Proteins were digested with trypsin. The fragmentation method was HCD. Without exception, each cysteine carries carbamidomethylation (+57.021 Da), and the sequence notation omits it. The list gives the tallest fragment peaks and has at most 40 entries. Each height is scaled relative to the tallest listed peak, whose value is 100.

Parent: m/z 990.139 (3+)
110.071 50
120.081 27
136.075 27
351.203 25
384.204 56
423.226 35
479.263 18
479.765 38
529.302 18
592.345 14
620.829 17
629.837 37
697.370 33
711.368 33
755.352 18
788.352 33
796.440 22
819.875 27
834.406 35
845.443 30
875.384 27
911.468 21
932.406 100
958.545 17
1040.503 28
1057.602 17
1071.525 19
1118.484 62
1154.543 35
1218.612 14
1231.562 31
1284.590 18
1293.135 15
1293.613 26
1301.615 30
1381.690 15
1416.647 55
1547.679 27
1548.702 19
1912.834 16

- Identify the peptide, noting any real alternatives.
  {"VFHPNIHIVSNYMDFNEDGFLQGFK": "confident"}

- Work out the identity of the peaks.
  384.20 -> b3, 1416.65 -> y12, 110.07 -> immonium H, 479.77 -> b8^2+, 629.84 -> b11^2+, 834.41 -> b14^2+, 1154.54 -> y10, 423.23 -> b7^2+, 711.37 -> b12^2+, 1301.62 -> y11, 845.44 -> b7, 1040.50 -> y9, 136.08 -> immonium Y, 120.08 -> immonium F, 1547.68 -> y13, 351.20 -> y3, 796.44 -> y7, 911.47 -> y8, 529.30 -> b9^2+, 479.26 -> y4, 1284.59 -> y11-NH3, 958.55 -> b8, 620.83 -> b11-H2O^2+, 1057.60 -> b9, 1293.14 -> y22^2+, 592.35 -> y5

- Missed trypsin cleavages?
  None.